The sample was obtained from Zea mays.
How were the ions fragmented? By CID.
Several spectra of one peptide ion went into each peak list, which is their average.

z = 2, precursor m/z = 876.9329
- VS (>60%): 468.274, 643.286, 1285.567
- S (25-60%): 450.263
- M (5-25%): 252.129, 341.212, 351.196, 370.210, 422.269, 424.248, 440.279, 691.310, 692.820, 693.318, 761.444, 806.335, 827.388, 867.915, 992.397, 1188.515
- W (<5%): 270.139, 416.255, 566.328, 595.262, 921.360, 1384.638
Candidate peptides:
- VPATVPPVADDC[+57.0215]DQLR | 99%
Modifications: carbamidomethylation on C12
Ions assigned: 252.129 internal PAT-H2O, 270.139 internal PAT, 351.196 b(4)-H2O+, 416.255 y(3)+, 440.279 a(5)+, 450.263 b(5)-H2O+, 468.274 b(5)+, 595.262 internal PPVADD, 643.286 y(11)++, 691.310 y(5)+, 692.820 y(12)++, 693.318 y(12)++ iso1, 761.444 b(8)+, 806.335 y(6)+, 827.388 y(15)++, 867.915 precursor-H2O++, 921.360 y(7)+, 992.397 y(8)+, 1188.515 y(10)+, 1285.567 y(11)+, 1384.638 y(12)+